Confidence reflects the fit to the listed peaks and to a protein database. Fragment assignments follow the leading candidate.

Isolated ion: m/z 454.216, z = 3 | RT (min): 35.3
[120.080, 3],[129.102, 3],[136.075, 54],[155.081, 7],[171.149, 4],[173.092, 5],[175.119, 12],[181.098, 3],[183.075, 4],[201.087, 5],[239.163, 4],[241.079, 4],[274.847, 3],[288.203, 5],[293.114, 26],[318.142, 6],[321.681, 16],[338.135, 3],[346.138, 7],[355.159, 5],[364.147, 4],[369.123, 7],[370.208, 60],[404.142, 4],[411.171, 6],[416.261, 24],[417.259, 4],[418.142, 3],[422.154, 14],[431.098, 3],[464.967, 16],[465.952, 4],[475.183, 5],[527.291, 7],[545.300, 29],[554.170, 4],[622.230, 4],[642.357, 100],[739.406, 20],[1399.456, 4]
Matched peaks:
mz,ion
175.119,y(1)
288.203,y(2)
416.261,y(3)
545.300,y(4)
642.357,y(5)
321.681,y(5) 2+
739.406,y(6)
370.208,y(6) 2+
201.087,b(2)
364.147,b(3)
622.230,b(5)
527.291,y(4)-H2O
183.075,b(2)-H2O
346.138,b(3)-H2O
475.183,b(4)-H2O
173.092,a(2)
293.114,YE internal
355.159,PEQ internal
404.142,YEE-H2O internal
422.154,YEE internal
136.075,Imm-Y
First choice: EAYEEPPEQLR
How sure: firm, 99%
Mods: none; Calculated monoisotopic mass: 1359.6307 Da; Share of listed intensity explained: 82%; Source protein: Cell surface A33 antigen (GPA33, Q99795); Position in protein: 279-289; Taxon: Homo sapiens; Order not fixed by the main ion series: E1-A2

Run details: The specimen is from Homo sapiens. Enzyme used for proteolysis: trypsin. Frag. method: HCD.